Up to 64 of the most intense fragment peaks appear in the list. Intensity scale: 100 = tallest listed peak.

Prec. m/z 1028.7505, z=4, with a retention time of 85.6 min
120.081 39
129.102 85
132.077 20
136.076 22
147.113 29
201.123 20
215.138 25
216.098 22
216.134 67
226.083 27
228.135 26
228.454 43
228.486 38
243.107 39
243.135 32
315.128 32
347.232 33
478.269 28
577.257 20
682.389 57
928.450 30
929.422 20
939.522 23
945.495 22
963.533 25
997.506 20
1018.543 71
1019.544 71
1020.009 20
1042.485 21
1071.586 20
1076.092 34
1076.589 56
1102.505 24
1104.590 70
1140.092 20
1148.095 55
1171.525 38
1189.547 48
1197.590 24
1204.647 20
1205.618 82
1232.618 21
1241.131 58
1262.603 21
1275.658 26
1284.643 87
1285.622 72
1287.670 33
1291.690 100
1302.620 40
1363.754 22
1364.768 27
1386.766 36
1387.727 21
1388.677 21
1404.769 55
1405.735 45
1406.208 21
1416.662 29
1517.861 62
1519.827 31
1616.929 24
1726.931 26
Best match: LESKPSNGDSSSINQSADSGGTDNFVLISQLKEEVMSLK, secure, 99%
Modifications: none
Calculated mass: 4110.9903 Da
Mass error: -4.2 ppm
Explained intensity: 64%
Source protein: Protein FAM76B (FAM76B, Q5HYJ3)
Protein positions: 222-260
Organism: Homo sapiens
Fragment matches: y1 (147.113); y3 (347.232); y4 (478.269); y8 (963.533); y9 (1076.589); y10 (1204.647); y11 (1291.690); y12 (1404.769); y13 (1517.861); y14 (1616.929); y16^2 (939.522); y19^2 (1076.092); y20^2 (1104.590); y21^2 (1148.095); y22^2 (1205.618); y23^2 (1241.131); y24^2 (1284.643); b2 (243.135); b9 (928.450); b11 (1102.505); b12 (1189.547); b13 (1302.620); b14 (1416.662); y1-H2O (129.102); y8-H2O (945.495); y12-H2O (1386.766); y12-NH3 (1387.727); y23-NH3^2 (1232.618); y24-H2O^2 (1275.658); b12-H2O (1171.525); a2 (215.138); internal SI (201.123); internal QS (216.098); internal SK (216.134); internal IN (228.135); internal NQ (243.107); F immonium (120.081)

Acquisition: The sample was taken from Homo sapiens. Experimental condition: strain: HEK-293T; material: nuclear extract; extract: mNeonGreen-Trap immunoprecipitation. Peptides were generated by digestion with trypsin. Recorded with HCD fragmentation (instrument: Orbitrap Exploris 480).